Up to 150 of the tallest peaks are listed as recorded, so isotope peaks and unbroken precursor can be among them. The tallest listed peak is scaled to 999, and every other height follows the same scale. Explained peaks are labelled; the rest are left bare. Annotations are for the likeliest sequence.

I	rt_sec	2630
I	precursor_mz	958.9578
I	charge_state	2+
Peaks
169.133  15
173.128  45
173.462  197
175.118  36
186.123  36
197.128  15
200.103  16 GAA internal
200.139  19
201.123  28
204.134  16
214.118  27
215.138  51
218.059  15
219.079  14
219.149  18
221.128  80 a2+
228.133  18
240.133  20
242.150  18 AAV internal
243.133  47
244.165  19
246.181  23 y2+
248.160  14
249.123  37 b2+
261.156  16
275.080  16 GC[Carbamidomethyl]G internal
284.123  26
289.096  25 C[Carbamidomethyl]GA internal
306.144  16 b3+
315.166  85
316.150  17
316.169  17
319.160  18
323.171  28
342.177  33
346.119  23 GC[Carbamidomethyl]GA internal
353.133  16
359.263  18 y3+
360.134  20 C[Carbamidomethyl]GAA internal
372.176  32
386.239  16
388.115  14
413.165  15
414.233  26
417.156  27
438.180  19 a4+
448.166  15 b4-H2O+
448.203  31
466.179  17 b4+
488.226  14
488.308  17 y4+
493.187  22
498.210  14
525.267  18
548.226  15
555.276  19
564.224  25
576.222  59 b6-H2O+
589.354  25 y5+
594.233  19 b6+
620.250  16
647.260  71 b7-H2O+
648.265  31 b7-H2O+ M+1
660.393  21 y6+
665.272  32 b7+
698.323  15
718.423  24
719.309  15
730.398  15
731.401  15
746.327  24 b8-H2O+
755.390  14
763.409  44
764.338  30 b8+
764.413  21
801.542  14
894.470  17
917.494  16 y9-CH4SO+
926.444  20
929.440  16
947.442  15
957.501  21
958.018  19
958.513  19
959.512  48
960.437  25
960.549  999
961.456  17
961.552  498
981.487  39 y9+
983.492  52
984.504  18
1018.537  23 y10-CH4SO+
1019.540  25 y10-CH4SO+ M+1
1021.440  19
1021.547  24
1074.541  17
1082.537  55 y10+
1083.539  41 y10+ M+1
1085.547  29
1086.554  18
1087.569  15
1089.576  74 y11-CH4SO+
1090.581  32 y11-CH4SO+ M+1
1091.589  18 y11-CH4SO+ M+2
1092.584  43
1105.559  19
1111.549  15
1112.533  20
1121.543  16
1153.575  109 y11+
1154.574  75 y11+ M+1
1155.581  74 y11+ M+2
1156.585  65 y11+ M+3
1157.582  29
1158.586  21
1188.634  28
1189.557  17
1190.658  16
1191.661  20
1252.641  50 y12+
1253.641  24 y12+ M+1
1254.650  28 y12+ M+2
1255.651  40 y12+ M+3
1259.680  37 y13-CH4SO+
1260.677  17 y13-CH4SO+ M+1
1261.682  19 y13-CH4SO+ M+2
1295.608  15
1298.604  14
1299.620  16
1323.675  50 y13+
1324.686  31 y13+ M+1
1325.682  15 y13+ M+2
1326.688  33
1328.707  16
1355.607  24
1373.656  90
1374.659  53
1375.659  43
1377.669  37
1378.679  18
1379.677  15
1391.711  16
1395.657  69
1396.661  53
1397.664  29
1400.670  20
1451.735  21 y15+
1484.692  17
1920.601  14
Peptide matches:
#1 TFGC[Carbamidomethyl]GAAVATSSM[Oxidation]ATELVK (0.99)
Elemental formula: C80H133N21O29S2 | Calculated monoisotopic mass: 1915.9019 Da | Explained intensity: 29% | Bonds covered: 13 of 18 | Precursor neutral mass: 1915.901 Da

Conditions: Cecal microbial cells incubated anaerobically at 37 °C in 10-fold diluted Gifu medium with 4 g/l inulin or U-13C-inulin; proteins trypsin-digested; label-free DDA LC-MS/MS on Orbitrap Fusion. Peptides were produced with trypsin as the protease. Spectra from Orbitrap Fusion, fragmentation method HCD.